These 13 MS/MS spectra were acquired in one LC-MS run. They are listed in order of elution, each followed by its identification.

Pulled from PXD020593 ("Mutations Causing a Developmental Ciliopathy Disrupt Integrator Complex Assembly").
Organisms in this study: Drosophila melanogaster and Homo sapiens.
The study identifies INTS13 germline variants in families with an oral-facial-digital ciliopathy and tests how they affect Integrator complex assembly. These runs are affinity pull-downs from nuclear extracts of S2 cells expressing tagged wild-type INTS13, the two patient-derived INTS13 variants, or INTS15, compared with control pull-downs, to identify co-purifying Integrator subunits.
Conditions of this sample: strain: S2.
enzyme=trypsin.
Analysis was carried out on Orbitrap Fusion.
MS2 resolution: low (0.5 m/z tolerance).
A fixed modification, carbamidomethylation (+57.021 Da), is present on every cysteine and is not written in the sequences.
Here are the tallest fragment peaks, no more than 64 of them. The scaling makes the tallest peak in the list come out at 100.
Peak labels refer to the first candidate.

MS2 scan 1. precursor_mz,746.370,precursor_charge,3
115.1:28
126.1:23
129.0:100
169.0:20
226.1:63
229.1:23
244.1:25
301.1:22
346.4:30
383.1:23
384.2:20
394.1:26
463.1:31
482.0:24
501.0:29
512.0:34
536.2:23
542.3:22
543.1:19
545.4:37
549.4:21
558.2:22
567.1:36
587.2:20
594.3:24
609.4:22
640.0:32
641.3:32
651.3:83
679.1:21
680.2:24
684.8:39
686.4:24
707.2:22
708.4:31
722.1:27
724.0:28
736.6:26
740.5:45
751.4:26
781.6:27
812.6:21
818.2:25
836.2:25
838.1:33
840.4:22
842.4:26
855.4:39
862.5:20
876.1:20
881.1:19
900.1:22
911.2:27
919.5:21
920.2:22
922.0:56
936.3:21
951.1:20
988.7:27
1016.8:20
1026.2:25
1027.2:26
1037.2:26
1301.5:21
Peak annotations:
129.0 → y(1)-H2O
651.3 → y(11)++
740.5 → parent-H2O+++
684.8 → y(18)+++
567.1 → y(9)++
1037.2 → b(19)-H2O++
818.2 → y(6)
244.1 → y(2)-NH3
936.3 → b(9)
1301.5 → y(11)
919.5 → b(9)-NH3
169.0 → b(2)-NH3
ID: GKPQTQPQAPAEGEKQDWNK
Estimated probability: 90%
PTMs: none
Intensity explained: 25%
Species: Drosophila melanogaster

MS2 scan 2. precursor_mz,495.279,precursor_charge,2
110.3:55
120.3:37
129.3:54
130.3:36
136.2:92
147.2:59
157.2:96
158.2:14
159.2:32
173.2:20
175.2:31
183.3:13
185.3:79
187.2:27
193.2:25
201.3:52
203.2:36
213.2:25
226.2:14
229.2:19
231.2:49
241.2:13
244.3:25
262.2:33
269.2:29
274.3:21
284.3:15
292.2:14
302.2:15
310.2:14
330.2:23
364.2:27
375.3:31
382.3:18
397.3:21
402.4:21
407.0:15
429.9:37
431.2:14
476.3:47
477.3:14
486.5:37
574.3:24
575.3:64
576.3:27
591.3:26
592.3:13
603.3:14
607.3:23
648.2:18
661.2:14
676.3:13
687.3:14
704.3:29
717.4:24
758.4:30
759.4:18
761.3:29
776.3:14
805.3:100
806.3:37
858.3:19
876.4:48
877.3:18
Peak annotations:
805.3 → y(7)
157.2 → a(2)
185.3 → b(2)
575.3 → y(5)
147.2 → y(1)
876.4 → y(8)
476.3 → y(4)
486.5 → parent-H2O++
806.3 → y(7) iso1
262.2 → y(2)
375.3 → y(3)
704.3 → y(6)
576.3 → y(5) iso1
397.3 → b(4)-H2O
877.3 → y(8) iso1
687.3 → y(6)-NH3
477.3 → y(4) iso1
ID: LATEVTLDK
Estimated probability: 99%
PTMs: none
Intensity explained: 38%
Species: Drosophila melanogaster

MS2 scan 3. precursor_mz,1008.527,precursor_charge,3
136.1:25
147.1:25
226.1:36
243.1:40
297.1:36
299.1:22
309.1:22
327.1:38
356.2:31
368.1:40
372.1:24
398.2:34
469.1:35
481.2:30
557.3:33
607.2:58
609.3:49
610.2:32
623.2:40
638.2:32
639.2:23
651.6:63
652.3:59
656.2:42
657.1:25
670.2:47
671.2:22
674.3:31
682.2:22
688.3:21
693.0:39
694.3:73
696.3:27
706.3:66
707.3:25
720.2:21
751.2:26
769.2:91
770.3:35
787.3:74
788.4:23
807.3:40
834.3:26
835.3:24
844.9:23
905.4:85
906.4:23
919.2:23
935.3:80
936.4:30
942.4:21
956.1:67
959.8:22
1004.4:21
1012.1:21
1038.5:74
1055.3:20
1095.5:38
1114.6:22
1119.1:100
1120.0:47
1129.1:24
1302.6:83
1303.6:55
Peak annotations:
1119.1 → y(25)++
905.4 → y(10)
1302.6 → y(14)
787.3 → b(8)
956.1 → y(21)++
706.3 → y(8)
607.2 → y(7)
1303.6 → y(14) iso1
243.1 → b(2)
1095.5 → b(24)++ or b(12)-H2O
356.2 → b(3)
696.3 → b(16)-H2O++
834.3 → y(9)
707.3 → y(8) iso1
147.1 → y(1)
788.4 → b(8) iso1
906.4 → y(10) iso1
1004.4 → y(11)
688.3 → b(7)
ID: LEISSGTVPGATPGAAALQPSNVAQVSSSGAAK
Estimated probability: 90%
PTMs: none
Intensity explained: 35%
Species: Drosophila melanogaster

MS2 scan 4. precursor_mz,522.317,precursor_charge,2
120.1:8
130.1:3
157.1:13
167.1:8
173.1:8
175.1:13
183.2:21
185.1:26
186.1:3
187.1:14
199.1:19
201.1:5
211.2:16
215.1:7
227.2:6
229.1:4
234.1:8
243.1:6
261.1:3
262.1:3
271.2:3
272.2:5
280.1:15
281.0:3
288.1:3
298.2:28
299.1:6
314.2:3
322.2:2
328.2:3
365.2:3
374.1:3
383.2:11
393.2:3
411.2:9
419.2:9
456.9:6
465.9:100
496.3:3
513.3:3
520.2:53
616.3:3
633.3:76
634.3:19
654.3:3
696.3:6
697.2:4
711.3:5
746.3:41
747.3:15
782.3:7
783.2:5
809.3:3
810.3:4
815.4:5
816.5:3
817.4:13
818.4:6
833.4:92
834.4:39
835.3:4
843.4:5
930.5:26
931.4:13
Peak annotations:
465.9 → y(8)++
833.4 → y(7)
633.3 → y(5)
520.2 → y(4)
746.3 → y(6)
834.4 → y(7) iso1
298.2 → b(3)
930.5 → y(8)
183.2 → a(2)
634.3 → y(5) iso1
211.2 → b(2)
280.1 → b(3)-H2O
747.3 → y(6) iso1
157.1 → y(1)-H2O
175.1 → y(1)
931.4 → y(8) iso1
383.2 → a(4)
411.2 → b(4)
419.2 → y(3)
815.4 → y(7)-H2O
513.3 → parent-H2O++
288.1 → y(2)
393.2 → b(4)-H2O
616.3 → y(5)-NH3
496.3 → a(5)
271.2 → y(2)-NH3
ID: LPSIITMLR
Estimated probability: 99%
PTMs: none
Intensity explained: 73%
Species: Drosophila melanogaster

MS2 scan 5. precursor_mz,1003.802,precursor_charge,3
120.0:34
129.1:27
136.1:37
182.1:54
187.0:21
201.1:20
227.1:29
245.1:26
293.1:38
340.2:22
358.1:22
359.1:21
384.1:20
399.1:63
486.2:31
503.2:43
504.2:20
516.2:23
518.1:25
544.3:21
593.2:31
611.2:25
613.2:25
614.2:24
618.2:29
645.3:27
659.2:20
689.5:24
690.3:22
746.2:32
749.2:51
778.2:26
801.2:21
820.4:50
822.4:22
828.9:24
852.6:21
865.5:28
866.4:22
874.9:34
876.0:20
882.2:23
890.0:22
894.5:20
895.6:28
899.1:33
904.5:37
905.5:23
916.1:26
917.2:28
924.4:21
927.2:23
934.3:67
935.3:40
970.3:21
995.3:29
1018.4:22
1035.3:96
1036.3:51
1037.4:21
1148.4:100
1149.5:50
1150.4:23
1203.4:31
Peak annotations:
1148.4 → y(10)
1035.3 → y(9)
934.3 → y(8)
1036.3 → y(9) iso1
749.2 → y(6)
820.4 → y(7)
503.2 → y(4)
935.3 → y(8) iso1
874.9 → b(17)++
120.0 → F immonium
1203.4 → b(12)
486.2 → y(4)-NH3
618.2 → y(5)
916.1 → b(9)
611.2 → b(6)
518.1 → y(9)++
1018.4 → y(9)-NH3
801.2 → b(16)++
ID: GHSDTITGM(+15.99)SLSPEGDFILTNAMDNTLR
Estimated probability: 90%
PTMs: oxidation on M9
Intensity explained: 39%
Species: Drosophila melanogaster

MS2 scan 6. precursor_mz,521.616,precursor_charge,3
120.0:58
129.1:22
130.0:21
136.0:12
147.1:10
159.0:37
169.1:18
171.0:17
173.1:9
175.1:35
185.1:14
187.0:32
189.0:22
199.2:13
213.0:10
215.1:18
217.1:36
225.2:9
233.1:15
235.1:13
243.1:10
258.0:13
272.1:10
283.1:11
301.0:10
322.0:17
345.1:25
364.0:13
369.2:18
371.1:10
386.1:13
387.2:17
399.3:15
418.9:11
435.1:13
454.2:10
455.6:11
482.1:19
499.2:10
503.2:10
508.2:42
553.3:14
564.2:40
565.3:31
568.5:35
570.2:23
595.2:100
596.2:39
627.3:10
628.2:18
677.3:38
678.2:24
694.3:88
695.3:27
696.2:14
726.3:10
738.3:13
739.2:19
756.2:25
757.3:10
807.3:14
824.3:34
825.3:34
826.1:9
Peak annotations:
595.2 → y(5)
694.3 → y(6)
508.2 → y(4)
596.2 → y(5) iso1
159.0 → W immonium
175.1 → y(1)
695.3 → y(6) iso1
756.2 → b(6)
345.1 → y(3)
570.2 → b(5)
482.1 → b(4)-NH3
258.0 → b(2)
386.1 → b(3)
738.3 → b(6)-H2O
435.1 → b(7)++
136.0 → Y immonium
757.3 → b(6) iso1
499.2 → b(4)
173.1 → y(3)++
ID: QEQLAWIVSYAVR
Estimated probability: 99%
PTMs: none
Intensity explained: 40%
Species: Drosophila melanogaster

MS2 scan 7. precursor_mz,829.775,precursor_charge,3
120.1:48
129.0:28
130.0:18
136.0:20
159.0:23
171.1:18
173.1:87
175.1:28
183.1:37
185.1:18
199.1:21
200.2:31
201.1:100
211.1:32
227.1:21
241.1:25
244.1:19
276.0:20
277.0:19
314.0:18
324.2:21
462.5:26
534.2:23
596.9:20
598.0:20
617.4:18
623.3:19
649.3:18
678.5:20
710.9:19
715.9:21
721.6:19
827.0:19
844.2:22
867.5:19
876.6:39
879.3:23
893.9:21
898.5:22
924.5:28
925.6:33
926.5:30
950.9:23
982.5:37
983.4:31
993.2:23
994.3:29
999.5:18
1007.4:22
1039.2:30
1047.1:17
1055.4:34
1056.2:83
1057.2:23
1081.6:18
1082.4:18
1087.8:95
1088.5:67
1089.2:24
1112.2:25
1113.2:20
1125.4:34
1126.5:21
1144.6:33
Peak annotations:
201.1 → b(2)
1087.8 → y(19)++
173.1 → a(2)
876.6 → y(15)++
982.5 → y(17)++
183.1 → b(2)-H2O
1144.6 → y(20)++
1039.2 → y(18)++
175.1 → y(1)
898.5 → y(8)-NH3
999.5 → y(9)-NH3
314.0 → b(3)
ID: TVLPLLVSM(+15.99)DRDDTLINITEGR
Estimated probability: 90%
PTMs: oxidation on M9
Intensity explained: 29%
Species: Drosophila melanogaster

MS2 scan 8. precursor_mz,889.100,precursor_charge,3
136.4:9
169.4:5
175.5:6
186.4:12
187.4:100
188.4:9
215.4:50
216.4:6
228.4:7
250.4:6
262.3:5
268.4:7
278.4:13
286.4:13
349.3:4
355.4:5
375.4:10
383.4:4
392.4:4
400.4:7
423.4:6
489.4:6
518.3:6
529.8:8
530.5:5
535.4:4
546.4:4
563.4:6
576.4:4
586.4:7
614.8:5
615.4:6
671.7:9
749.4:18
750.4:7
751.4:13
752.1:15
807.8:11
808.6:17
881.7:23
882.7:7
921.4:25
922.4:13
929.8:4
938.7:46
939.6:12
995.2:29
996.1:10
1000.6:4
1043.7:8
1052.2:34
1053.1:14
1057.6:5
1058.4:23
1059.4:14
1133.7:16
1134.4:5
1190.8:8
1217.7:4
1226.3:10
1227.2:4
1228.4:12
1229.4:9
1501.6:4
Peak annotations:
187.4 → a(2)
215.4 → b(2)
938.7 → y(15)++
1052.2 → y(17)++
995.2 → y(16)++
921.4 → y(7)
881.7 → y(14)++
1058.4 → y(8)
749.4 → y(5)
1133.7 → y(18)++
1059.4 → y(8) iso1
751.4 → y(12)++
286.4 → b(3)
922.4 → y(7) iso1
1228.4 → y(10)
807.8 → y(13)++
375.4 → y(5)++
1226.3 → y(20)++
1229.4 → y(10) iso1
671.7 → y(11)++
529.8 → y(8)++
1190.8 → y(19)++
750.4 → y(5) iso1
400.4 → b(4)
423.4 → y(3)
563.4 → b(5)
614.8 → y(10)++
383.4 → b(4)-NH3
1501.6 → y(12)
535.4 → a(5)
546.4 → b(5)-NH3
ID: TLANYNLNFICLGLHGDYYFTR
Estimated probability: 99%
PTMs: only the fixed ones
Intensity explained: 69%
Species: Drosophila melanogaster

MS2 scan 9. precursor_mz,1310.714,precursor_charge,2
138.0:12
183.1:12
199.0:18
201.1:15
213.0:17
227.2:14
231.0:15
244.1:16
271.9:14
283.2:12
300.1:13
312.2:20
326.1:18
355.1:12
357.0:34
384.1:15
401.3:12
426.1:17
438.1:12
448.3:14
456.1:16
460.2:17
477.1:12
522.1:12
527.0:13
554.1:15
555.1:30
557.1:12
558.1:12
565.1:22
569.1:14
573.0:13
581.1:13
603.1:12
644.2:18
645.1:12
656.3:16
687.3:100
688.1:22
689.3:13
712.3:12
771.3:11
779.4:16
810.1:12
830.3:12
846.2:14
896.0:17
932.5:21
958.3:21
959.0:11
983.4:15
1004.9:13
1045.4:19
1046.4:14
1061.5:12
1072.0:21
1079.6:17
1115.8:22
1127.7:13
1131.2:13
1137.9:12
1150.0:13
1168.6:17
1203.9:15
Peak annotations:
687.3 → y(7)
357.0 → b(3)
555.1 → b(5)
688.1 → y(7) iso1
958.3 → y(10)
1168.6 → y(12)
456.1 → b(4)
656.3 → b(6)
244.1 → b(2)
448.3 → y(4)
438.1 → b(4)-H2O
ID: ENLVVTPTSVSPNNPLSAIPAALTSK
Estimated probability: 90%
PTMs: none
Intensity explained: 28%
Species: Drosophila melanogaster

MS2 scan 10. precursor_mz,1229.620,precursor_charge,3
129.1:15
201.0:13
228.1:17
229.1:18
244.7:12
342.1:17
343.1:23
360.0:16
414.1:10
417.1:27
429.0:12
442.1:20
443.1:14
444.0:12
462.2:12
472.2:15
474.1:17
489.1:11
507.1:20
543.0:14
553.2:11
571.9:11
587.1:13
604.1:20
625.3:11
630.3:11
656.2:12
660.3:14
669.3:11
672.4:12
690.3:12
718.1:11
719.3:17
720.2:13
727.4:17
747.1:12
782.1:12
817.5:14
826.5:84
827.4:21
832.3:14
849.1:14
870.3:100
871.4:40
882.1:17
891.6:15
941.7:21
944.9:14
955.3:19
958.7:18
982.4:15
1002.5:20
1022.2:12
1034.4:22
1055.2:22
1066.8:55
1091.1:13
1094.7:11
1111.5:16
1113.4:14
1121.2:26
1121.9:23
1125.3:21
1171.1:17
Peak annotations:
870.3 → y(8)
826.5 → y(15)++
1066.8 → b(19)++
871.4 → y(8) iso1
417.1 → y(4)
1121.2 → y(20)++
343.1 → y(3)-NH3 or b(4)-NH3
941.7 → y(17)++
507.1 → b(5)
604.1 → b(6)-NH3
229.1 → y(2)-NH3
228.1 → y(2)-H2O or b(3)-H2O
727.4 → y(13)++
342.1 → y(3)-H2O or b(4)-H2O
1111.5 → y(10)
360.0 → b(4) or y(3)
849.1 → b(8)
832.3 → b(8)-NH3
660.3 → y(6)
944.9 → b(17)-H2O++
489.1 → b(5)-H2O or b(9)++
718.1 → b(7)-H2O
ID: SGTNFNDLQELQVMDLTEPTGWVQIPIKDGNVK
Estimated probability: 90%
PTMs: none
Intensity explained: 49%
Species: Drosophila melanogaster

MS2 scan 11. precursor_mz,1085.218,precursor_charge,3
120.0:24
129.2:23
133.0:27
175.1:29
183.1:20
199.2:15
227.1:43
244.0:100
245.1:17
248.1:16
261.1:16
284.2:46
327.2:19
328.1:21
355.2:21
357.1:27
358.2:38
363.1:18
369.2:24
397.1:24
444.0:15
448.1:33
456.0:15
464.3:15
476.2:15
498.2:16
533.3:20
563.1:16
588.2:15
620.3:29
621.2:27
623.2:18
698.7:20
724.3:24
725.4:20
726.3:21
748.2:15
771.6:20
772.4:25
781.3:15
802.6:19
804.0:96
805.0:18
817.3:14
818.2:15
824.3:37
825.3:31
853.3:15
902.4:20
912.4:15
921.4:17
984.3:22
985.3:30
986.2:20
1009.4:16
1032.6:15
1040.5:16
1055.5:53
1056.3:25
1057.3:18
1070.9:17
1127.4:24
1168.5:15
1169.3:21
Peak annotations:
804.0 → y(15)++
284.2 → b(3)
227.1 → b(2)
824.3 → b(17)++
175.1 → y(1)
369.2 → a(4)
120.0 → F immonium
724.3 → b(7)
397.1 → b(4)
623.2 → b(6)
1070.9 → b(22)-H2O++
921.4 → y(8)
199.2 → a(2) or b(4)++
853.3 → y(16)++
588.2 → y(5)
ID: ILGLPETPDNSGPLGSVPIM(+15.99)GPSSFSVDNIAR
Estimated probability: 90%
PTMs: oxidation on M20
Intensity explained: 29%
Species: Drosophila melanogaster

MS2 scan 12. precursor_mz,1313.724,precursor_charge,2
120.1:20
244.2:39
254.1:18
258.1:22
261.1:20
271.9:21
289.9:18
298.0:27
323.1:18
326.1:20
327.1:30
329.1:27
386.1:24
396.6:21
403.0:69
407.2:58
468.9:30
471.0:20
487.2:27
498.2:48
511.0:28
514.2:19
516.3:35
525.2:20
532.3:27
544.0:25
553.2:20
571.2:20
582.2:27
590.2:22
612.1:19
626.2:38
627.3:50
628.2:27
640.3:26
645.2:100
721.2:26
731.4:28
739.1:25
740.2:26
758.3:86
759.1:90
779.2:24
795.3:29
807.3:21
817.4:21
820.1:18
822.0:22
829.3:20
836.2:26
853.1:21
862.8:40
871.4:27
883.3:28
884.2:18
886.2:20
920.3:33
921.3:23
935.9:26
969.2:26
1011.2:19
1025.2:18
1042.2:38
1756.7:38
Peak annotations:
758.3 → b(7)
403.0 → b(4)
498.2 → b(5)-H2O
244.2 → a(3)
516.3 → b(5)
920.3 → y(8)
871.4 → b(8)
740.2 → b(7)-H2O
779.2 → y(14)++
921.3 → y(8) iso1
271.9 → b(3)
807.3 → y(7)
254.1 → b(3)-H2O
ID: ITGMLLEIPTPQLLSVISSDETLR
Estimated probability: 85%
PTMs: none
Intensity explained: 25%
Species: Drosophila melanogaster

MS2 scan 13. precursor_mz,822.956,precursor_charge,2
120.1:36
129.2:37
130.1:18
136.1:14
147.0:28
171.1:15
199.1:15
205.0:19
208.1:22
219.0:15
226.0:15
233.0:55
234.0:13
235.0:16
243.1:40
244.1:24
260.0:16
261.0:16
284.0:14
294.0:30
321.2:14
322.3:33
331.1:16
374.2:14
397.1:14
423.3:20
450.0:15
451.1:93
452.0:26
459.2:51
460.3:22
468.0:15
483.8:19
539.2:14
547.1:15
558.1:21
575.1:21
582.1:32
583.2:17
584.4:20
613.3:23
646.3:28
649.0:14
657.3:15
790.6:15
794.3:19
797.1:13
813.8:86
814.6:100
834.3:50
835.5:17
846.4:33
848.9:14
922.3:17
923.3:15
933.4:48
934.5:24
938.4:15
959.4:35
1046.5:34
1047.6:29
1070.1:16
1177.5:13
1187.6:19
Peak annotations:
451.1 → b(4)-NH3
813.8 → parent-H2O++
459.2 → y(5)
834.3 → y(8)
933.4 → y(9)
243.1 → y(2)-NH3
120.1 → F immonium
1046.5 → y(10)
582.1 → b(5)-NH3
147.0 → y(1)
452.0 → b(4)-NH3 iso1
934.5 → y(9) iso1
460.3 → y(5) iso1
558.1 → y(6)
794.3 → b(7)-NH3
835.5 → y(8) iso1
260.0 → y(2)
331.1 → y(3)
226.0 → b(2)
468.0 → b(4)
321.2 → b(3)-H2O
1177.5 → y(11)
ID: QPIEMLVEFVGAALK
Estimated probability: 99%
PTMs: none
Intensity explained: 44%